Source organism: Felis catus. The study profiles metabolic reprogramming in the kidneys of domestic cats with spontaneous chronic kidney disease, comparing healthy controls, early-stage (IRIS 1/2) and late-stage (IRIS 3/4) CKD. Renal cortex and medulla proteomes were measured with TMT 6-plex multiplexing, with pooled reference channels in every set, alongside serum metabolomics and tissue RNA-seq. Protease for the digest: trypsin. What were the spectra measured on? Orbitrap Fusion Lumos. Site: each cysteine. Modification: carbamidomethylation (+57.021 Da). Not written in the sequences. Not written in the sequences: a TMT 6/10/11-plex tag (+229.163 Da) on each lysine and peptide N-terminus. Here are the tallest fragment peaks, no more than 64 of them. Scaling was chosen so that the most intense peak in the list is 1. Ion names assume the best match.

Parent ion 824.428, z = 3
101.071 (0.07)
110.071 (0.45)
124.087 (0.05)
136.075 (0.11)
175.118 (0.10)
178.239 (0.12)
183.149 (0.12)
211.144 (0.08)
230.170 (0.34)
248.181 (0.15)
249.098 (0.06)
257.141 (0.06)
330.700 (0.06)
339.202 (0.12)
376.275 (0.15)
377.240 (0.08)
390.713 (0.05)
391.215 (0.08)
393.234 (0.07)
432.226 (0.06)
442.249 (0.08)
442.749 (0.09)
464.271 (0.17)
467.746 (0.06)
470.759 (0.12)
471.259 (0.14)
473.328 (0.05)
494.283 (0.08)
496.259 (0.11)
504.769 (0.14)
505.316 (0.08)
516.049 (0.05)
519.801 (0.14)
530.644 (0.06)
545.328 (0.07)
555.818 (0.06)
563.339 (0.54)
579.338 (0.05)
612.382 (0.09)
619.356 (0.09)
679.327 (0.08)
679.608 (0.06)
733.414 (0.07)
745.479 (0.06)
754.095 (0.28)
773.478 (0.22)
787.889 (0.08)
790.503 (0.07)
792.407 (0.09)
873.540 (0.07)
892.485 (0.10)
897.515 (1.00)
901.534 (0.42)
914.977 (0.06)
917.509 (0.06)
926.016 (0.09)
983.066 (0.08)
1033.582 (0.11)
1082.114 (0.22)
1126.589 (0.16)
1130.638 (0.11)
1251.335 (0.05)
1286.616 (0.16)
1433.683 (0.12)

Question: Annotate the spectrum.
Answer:
101.071 imm(Q)
110.071 imm(H)
175.118 y1
183.149 internal PL-CO
211.144 internal PL
230.170 whole tag
339.202 internal PLQ
377.240 b1
464.271 b2
519.801 b7^2
545.328 b3-H2O
563.339 b3
612.382 y5
745.479 a5
773.478 b5
787.889 b12^2
873.540 a6
897.515 y8
901.534 b6
1126.589 y11
1286.616 y12
1433.683 y13

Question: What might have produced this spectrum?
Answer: FSVPLQHFCGGDPSTPIQVR
Confidence: high, 99%
Also possible: n/a

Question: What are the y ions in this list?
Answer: y1, y5, y8, y11, y12 and y13.

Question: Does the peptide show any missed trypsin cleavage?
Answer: Count: 0.

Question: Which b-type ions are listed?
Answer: b1, b2, b3, b5, b6, b7 and b12.

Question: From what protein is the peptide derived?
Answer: C2 domain-containing protein (CPNE1, A0ABI7ZVQ2), residues 273 to 292.